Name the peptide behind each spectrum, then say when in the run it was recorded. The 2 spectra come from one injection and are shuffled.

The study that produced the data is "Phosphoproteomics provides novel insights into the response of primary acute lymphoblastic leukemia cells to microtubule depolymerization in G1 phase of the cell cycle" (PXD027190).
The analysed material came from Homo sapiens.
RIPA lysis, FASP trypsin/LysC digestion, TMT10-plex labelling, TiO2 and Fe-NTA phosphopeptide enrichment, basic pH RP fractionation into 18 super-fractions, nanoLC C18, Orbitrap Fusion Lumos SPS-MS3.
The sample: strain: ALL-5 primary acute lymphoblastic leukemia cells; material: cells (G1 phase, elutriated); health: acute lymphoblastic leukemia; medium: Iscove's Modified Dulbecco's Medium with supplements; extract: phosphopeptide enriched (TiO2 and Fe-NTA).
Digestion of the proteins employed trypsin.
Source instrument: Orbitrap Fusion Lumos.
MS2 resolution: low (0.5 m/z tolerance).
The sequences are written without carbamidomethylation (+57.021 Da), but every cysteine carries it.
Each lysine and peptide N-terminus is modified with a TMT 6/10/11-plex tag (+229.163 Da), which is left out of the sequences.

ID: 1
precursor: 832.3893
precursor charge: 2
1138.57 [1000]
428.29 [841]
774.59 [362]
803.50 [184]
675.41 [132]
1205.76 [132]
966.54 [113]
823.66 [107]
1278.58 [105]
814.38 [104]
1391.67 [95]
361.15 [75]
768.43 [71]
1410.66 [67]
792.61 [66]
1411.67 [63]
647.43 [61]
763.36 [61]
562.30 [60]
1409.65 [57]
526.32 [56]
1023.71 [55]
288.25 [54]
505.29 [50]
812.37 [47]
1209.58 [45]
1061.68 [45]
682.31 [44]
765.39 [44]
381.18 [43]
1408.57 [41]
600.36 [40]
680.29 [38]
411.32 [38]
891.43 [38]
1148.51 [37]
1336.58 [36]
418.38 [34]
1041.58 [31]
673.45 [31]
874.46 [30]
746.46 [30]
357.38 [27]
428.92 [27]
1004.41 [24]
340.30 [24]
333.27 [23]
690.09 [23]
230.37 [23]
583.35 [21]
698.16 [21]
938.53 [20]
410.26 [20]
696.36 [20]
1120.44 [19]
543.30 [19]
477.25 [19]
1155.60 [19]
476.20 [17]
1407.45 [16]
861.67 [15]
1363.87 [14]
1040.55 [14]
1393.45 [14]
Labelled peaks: [(1138.57, "b(9)"), (428.29, "y(4)-98"), (803.50, "b(6)"), (675.41, "b(5)"), (1205.76, "y(12)-98"), (966.54, "b(7)"), (823.66, "precursor-18(2+)"), (1278.58, "b(11)-98"), (1391.67, "b(12)-98"), (361.15, "b(1)"), (647.43, "a(5)"), (763.36, "y(7)-98"), (562.30, "b(4)"), (526.32, "y(4)"), (288.25, "y(2)"), (505.29, "b(3)"), (1209.58, "b(10)"), (1061.68, "y(10)-98"), (600.36, "y(6)-98"), (680.29, "y(6)-18"), (891.43, "y(8)-98"), (1148.51, "y(11)-98"), (418.38, "b(2)"), (357.38, "y(3)-98"), (1004.41, "y(9)-98"), (333.27, "a(1)"), (938.53, "a(7)"), (543.30, "y(5)-98")]
Interpretation: MGSGIQYGDAS(+79.97)LR - very high
Retention time: 25.6 min

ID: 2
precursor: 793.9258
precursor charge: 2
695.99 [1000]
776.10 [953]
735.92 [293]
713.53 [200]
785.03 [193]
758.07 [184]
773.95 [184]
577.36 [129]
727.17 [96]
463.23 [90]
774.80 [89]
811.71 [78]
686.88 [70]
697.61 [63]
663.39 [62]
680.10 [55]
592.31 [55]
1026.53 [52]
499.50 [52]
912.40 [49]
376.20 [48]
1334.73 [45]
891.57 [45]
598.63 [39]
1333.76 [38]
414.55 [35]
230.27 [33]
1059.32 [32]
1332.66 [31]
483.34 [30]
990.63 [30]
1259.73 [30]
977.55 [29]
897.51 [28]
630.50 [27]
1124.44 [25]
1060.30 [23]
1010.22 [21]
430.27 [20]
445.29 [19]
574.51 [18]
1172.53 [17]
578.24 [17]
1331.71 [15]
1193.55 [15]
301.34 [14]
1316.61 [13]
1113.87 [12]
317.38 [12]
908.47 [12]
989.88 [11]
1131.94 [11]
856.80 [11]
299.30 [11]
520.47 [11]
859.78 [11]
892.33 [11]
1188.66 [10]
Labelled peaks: [(695.99, "b(4)"), (776.10, "y(5)"), (713.53, "b(5)-98"), (785.03, "precursor-18(2+)"), (463.23, "y(2)"), (663.39, "y(4)"), (592.31, "y(3)"), (1026.53, "b(8)-98"), (499.50, "b(3)-98"), (376.20, "y(1)"), (891.57, "y(6)"), (990.63, "y(7)"), (977.55, "b(7)-18"), (897.51, "b(7)-98"), (1124.44, "b(8)"), (430.27, "b(2)"), (1172.53, "y(9)-98")]
Interpretation: SIS(+79.97)VDLAESK - very high
Retention time: 28.8 min